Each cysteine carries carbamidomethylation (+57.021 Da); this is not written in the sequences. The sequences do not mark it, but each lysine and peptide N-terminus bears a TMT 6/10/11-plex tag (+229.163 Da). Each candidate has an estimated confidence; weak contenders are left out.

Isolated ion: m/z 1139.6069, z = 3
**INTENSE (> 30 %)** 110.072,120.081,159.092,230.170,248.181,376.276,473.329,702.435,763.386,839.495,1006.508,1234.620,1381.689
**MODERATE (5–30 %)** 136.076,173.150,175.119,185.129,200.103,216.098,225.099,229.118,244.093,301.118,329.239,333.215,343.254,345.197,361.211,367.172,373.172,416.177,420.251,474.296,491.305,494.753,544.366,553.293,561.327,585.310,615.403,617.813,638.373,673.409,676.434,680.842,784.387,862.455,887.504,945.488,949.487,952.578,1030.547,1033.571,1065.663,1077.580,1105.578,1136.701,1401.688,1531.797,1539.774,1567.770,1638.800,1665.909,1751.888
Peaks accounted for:
y1 +K 376.276
y2 +P 473.329
y3 +A 544.366
y4 +A 615.403
y5 +S 702.435
y6 +H 839.495
y6++ 420.251
y7 +L 952.578
y8 +L 1065.663
y9 +A 1136.701
y14 1665.909
b1 +M 361.211
b2 +I 474.296
b3 +S 561.327
b5 +SD 763.386
b6 +V 862.455
b7 +S 949.487
b8 +G 1006.508
b9 +V 1105.578
b10 +E 1234.620
b11 +F 1381.689
b12 +W 1567.770
b13 +A 1638.800
b14 +L 1751.888
a1 333.215
a9 1077.580
a12 1539.774
int AL 185.129
int AQ 200.103
int NT 216.098
int HS 225.099
int VE 229.118
int HSAA 367.172
int SGVE 373.172
int TDAQ 416.177
immonium H 110.072
immonium F 120.081
immonium W 159.092
tag ion 230.170
Suggested sequence: MISSDVSGVEFWALNTDAQALLHSAAPK (confidence 0.99)
Modified residues: only the fixed ones; Formula: C147[13C]8H244N36[15N]2O46S; Theoretical neutral mass: 3415.7852 Da; Precursor mass error: +4.0 ppm; Intensity explained: 79%; Backbone bonds with an ion: 22 of 27; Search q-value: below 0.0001; Protein's organism: Synechococcus elongatus; Neutral mass: 3415.799 Da

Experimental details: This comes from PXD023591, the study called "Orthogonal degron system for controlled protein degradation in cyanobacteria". The sample under study is from Synechococcus elongatus PCC 7942 = FACHB-805. Experimental condition: strain: PCC 7942; method: TMT labelling, nanoLC-MS/MS Q Exactive HF-X, HCD DDA; mixed conditions: uninduced, 2 h induced, 4 h induced degron system (3 replicates each). Protease: trypsin.